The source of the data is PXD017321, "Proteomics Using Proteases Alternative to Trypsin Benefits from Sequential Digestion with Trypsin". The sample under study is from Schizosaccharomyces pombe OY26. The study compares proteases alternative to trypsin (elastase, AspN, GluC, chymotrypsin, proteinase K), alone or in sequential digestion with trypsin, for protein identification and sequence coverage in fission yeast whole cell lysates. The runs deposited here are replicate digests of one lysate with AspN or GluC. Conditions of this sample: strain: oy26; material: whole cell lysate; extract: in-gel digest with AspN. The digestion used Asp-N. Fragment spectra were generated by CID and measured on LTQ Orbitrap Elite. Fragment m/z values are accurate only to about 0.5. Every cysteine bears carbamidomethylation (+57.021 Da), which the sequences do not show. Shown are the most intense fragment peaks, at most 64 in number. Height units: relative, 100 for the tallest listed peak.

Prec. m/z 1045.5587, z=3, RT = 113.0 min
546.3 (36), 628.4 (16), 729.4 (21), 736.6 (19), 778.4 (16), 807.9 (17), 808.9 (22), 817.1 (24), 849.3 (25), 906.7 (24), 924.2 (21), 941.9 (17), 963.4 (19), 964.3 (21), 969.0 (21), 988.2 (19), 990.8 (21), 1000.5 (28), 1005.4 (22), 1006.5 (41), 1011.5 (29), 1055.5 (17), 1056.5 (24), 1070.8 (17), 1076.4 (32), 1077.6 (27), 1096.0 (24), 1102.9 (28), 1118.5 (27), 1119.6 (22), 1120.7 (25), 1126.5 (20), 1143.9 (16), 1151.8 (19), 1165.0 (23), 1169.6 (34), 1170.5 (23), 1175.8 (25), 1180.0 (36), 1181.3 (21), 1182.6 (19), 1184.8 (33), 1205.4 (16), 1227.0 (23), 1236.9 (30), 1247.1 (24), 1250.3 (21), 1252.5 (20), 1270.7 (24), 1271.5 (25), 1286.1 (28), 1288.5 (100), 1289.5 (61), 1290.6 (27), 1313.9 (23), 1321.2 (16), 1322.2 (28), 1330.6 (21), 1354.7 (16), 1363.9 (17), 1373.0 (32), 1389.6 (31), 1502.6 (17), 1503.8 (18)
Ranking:
  DIYTAVDKVLTEGKVLTPDLGGKSGTNEIT (90%)
PTMs: none; Formula: C137H228N34O49; Theoretical neutral mass: 3133.6394 Da; Mass error: +4.7 ppm; Intensity explained: 34%; Bond coverage: 9 of 29; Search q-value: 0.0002; From protein: Homoisocitrate dehydrogenase (lys12, O14104); Protein positions: 324-353; Species: Schizosaccharomyces pombe; Precursor neutral mass: 3133.654 Da
Labelled peaks: b15-H2O^2+ (807.9) | b15^2+ (817.1) | y8 (849.3) | b17^2+ (924.2) | y10 or b18-H2O^2+ (963.4) | b9 (1005.4) | y11 (1076.4) | b10 (1118.5) | b10 isotope (1119.6) | y24^2+ (1236.9) | b25-H2O^2+ (1270.7) | y25^2+ (1286.1) | y13 (1288.5) | y13 isotope (1289.5) | b26^2+ or b12-H2O (1330.6) | y14 (1389.6) | y15 (1502.6) | y15 isotope (1503.8)